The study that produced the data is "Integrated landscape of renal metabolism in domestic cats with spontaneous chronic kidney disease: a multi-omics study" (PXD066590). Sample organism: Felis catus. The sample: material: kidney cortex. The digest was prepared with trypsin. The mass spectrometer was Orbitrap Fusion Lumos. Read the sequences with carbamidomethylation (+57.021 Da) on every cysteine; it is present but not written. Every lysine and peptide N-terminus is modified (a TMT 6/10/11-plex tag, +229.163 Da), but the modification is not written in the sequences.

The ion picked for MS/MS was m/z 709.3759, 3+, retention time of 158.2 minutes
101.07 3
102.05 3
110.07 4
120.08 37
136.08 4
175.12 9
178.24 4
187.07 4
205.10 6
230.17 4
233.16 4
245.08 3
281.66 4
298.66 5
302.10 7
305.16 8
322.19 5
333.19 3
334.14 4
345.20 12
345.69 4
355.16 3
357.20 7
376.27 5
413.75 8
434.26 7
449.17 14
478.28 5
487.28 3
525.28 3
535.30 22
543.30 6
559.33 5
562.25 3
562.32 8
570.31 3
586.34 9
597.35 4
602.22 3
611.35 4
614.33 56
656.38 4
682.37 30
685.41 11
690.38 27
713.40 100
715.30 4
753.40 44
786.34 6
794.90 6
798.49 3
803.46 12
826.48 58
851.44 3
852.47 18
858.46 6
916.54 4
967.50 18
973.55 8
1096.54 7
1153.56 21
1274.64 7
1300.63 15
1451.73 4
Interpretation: DPTAVIFGEDVAFGGVFR
Confidence in the match: 99%
PTMs: only the fixed ones; Calculated mass: 2125.1047 Da; Explained intensity: 77%; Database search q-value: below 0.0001; From protein: 3-methyl-2-oxobutanoate dehydrogenase (2-methylpropanoyl-transferring) (BCKDHB, A0ABI7XGS7); Position in protein: 124-141; Neutral mass: 2125.106 Da; Stretches of unproven order: P2-T3, G15-V16
Interpreted peaks:
E immonium 102.05
F immonium 120.08
y1 175.12
int GE 187.07
int FG 205.10
whole tag 230.17
int ED 245.08
int GED 302.10
y2-NH3 305.16
y2 322.19
int FGE 334.14
b1 345.20
int FGED 449.17
y4 478.28
b3-H2O 525.28
y5 535.30
b3 543.30
a4 586.34
b4 614.33
y6 682.37
a5 685.41
b5 713.40
y7 753.40
a6 798.49
b6 826.48
y8 852.47
y9 967.50
b7 973.55
y10 1096.54
y11 1153.56
b10 1274.64
y12 1300.63